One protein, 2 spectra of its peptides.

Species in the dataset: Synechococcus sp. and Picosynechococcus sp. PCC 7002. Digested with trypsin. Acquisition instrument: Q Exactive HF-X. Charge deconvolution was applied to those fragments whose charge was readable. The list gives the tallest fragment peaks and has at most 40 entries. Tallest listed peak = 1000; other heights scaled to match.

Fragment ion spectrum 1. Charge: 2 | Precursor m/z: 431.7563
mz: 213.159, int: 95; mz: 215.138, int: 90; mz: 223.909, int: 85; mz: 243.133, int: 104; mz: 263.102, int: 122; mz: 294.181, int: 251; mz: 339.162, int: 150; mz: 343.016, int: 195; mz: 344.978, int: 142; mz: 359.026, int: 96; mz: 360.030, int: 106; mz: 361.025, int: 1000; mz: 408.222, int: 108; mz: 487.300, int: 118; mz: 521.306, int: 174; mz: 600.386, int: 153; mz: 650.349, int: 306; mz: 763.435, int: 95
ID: VIELNFK [almost certain, 99%]
Fragment annotation: 294.181 (y2), 408.222 (y3), 521.306 (y4), 650.349 (y5), 763.435 (y6), 213.159 (b2)

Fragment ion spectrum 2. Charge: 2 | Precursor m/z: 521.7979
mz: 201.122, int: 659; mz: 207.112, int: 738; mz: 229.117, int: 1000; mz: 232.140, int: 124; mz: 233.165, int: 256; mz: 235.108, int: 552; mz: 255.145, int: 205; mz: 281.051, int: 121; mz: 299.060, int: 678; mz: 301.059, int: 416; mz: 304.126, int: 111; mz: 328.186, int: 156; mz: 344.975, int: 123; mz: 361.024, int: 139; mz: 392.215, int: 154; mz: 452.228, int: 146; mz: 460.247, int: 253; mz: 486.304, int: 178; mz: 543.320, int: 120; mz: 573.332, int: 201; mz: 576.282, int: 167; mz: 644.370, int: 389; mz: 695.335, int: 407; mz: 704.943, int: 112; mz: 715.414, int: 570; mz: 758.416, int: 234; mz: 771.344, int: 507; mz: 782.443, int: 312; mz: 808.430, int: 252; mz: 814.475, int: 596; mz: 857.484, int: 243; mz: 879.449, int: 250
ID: VEVAALSTPR [almost certain, 99%]
Fragment annotation: 460.247 (y4), 573.332 (y5), 644.370 (y6), 814.475 (y8), 229.117 (b2), 328.186 (b3), 255.145 (y2-NH3), 201.122 (a2)

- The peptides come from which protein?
  Phycobilisome 32.3 kDa linker polypeptide, phycocyanin-associated, rod (cpcC, Q05237, Picosynechococcus sp.).

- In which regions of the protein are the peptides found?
  VIELNFK (94-100), VEVAALSTPR (241-250).

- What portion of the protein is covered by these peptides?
  Covered residues: 17/290 (6%).